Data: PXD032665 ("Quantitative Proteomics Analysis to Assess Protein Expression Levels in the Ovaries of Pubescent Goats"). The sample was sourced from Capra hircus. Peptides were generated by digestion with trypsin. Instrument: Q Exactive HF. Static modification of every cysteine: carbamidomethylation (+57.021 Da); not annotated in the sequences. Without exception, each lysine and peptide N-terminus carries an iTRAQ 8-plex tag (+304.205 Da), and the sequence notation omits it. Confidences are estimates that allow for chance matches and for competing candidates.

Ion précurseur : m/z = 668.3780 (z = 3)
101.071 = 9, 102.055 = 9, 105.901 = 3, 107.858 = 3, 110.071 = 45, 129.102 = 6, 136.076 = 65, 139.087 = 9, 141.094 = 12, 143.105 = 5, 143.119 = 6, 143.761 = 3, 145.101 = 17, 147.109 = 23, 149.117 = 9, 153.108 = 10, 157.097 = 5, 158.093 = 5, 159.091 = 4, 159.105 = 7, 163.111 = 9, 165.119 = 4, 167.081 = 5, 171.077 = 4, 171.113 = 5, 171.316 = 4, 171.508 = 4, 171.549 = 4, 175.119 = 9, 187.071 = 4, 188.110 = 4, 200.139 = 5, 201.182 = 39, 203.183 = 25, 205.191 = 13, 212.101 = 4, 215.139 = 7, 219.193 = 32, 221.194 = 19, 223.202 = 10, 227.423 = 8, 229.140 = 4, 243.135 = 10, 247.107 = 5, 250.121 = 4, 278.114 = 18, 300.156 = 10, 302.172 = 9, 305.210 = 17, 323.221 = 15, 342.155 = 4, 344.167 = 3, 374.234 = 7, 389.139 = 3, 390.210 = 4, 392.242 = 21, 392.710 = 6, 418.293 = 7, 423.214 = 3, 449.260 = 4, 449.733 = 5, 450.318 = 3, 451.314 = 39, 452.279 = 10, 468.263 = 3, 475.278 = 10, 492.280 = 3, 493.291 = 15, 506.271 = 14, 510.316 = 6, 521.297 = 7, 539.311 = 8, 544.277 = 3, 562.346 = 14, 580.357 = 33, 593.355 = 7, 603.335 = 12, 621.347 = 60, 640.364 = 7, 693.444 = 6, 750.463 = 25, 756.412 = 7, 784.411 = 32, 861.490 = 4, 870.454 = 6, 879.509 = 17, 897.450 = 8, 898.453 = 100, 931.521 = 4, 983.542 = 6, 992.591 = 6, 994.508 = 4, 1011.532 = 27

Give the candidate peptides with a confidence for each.
STQYNILEGLEK
Confidence in the match: confident, 99%

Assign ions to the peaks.
imm. Q at 101.071, imm. E at 102.055, imm. Y at 136.076, int(GL) at 171.113, int(EG) at 187.071, int(LE-28) at 215.139, int(LE) at 243.135, int(YN) at 278.114, int(LEG) at 300.156, whole tag at 305.210, b1 at 392.242, y1 at 451.314, b2-18 at 475.278, b2 at 493.291, y2-18 at 562.346, y2 at 580.357, a3 at 593.355, b3-18 at 603.335, b3 at 621.347, y3 at 693.444, y4 at 750.463, a4 at 756.412, b4 at 784.411, y5-18 at 861.490, a5 at 870.454, y5 at 879.509, b5 at 898.453, a6 at 983.542, y6 at 992.591, b6-17 at 994.508, b6 at 1011.532

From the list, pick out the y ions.
y1, y2, y3, y4, y5 and y6.

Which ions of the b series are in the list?
b1, b2, b3, b4, b5 and b6.